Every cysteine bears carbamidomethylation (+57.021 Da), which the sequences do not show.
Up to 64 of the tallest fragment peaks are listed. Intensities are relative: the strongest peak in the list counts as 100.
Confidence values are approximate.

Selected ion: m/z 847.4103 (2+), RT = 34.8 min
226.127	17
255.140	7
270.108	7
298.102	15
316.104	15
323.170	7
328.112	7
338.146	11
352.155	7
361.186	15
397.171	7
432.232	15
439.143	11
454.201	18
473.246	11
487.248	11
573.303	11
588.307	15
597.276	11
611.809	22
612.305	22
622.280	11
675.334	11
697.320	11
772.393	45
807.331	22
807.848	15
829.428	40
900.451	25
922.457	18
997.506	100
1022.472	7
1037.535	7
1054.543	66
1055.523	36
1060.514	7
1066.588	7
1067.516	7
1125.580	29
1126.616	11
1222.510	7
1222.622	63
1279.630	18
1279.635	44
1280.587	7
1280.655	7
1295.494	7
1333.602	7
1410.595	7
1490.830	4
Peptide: EGEVGPAGPAGPSGVAGER 99%
Precursor neutral mass: 1692.806 Da
Order not shown by the fragments: E1-V4, G14-A16, G17-R19
Matched peaks: y11 997.506, y12 1054.543, y14 1222.622, y8 772.393, y15 1279.635, y9 829.428, y13 1125.580, y10 900.451, y14++ 611.809, y14++ 13C 612.305, b5-H2O 454.201, y6 588.307, b3-H2O 298.102, y3 361.186, b7-H2O 622.280, y7 675.334, b8 697.320, int. PAGP 323.170, b4-H2O 397.171

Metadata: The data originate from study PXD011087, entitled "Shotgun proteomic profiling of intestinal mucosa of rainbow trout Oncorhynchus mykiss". Taxonomy: Oncorhynchus mykiss. Sample conditions: material: posterior intestinal mucosa; treatment: mock exposure (sterile tryptic soya broth); time: 3 days post exposure; extract: FASP tryptic digest. Proteolysis: trypsin. MS/MS acquired on TripleTOF 5600.